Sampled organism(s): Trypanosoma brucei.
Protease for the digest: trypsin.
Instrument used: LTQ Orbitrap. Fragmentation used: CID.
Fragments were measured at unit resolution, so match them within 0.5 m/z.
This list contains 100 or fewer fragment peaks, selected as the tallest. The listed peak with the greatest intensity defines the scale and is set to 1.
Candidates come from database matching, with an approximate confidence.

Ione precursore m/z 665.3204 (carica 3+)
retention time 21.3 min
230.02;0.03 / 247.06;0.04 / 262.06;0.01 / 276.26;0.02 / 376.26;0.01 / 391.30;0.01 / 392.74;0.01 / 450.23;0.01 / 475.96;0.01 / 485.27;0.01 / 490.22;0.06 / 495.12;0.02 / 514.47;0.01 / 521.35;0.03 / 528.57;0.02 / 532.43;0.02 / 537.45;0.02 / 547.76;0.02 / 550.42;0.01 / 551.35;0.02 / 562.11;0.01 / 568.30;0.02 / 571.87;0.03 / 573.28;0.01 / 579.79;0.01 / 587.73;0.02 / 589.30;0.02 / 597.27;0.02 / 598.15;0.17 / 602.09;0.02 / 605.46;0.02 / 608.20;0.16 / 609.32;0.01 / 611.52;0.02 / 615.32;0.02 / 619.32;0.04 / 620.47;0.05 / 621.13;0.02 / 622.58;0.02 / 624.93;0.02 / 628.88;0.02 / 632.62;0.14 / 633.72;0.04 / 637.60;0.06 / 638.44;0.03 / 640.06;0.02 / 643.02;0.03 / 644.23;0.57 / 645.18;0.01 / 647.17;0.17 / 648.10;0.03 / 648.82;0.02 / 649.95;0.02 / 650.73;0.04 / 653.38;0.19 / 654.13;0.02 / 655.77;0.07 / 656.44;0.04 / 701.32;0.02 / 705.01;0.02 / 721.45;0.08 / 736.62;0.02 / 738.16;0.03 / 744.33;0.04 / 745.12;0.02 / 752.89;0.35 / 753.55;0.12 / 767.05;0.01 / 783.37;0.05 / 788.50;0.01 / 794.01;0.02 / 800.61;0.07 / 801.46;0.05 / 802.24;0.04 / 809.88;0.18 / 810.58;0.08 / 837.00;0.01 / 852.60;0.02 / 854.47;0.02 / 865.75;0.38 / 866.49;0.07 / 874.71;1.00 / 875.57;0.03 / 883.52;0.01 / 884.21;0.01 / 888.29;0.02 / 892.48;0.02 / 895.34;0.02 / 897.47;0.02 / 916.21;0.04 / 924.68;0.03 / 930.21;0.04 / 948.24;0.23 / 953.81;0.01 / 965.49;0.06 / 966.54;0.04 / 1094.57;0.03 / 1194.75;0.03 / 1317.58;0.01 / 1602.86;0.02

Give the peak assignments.
521.35: y5 | 608.20: y6 +S | 721.45: y7 +L | 965.49: y9 +DE | 547.76: y10^2+ +K | 1194.75: y11 +T | 598.15: y11^2+ | 647.17: y12^2+ +V | 752.89: y14^2+ +PN | 809.88: y15^2+ +N | 874.71: y16^2+ +E | 948.24: y17^2+ +M(+15.99) | 632.62: y17^3+ | 247.06: b2 +VM(+15.99) | 490.22: b4 +EN | 924.68: b17^2+ | 865.75: y16-18^2+ | 783.37: b7-17 | 609.32: y6 isotope | 966.54: y9 isotope

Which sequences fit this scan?
VM(+15.99)ENPNVTKDELSASTDK
Probability: 99%

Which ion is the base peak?
m/z 874.71 = y16^2+; the last 16 residues (ENPNVTKDELSASTDK), charge 2+.

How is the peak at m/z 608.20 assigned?
Assignment for m/z 608.20: y6, i.e. the last 6 residues (SASTDK), charge 1+.

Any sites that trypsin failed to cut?
The count is 1, after K9.